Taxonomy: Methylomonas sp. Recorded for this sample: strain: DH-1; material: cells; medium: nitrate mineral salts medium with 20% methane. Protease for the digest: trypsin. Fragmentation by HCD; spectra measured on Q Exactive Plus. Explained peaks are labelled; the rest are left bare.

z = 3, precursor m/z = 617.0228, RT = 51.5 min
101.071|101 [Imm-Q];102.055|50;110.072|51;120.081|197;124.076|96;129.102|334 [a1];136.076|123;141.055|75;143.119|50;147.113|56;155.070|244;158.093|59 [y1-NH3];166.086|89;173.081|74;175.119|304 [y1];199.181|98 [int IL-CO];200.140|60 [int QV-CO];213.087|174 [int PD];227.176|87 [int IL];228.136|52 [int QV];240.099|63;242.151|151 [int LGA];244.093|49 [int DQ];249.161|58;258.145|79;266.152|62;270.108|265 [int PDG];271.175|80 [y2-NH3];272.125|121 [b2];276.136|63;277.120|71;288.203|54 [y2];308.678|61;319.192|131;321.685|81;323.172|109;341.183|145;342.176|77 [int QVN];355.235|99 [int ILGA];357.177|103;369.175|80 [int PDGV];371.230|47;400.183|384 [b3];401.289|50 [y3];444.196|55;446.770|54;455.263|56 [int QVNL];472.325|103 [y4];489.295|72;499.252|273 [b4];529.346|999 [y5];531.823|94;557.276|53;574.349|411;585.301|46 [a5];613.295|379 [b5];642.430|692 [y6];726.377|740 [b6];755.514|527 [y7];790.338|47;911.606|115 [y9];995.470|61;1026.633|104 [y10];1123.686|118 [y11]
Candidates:
#1 (+57.02)-VDQVNLPDGVILGALIR (prob. 0.75)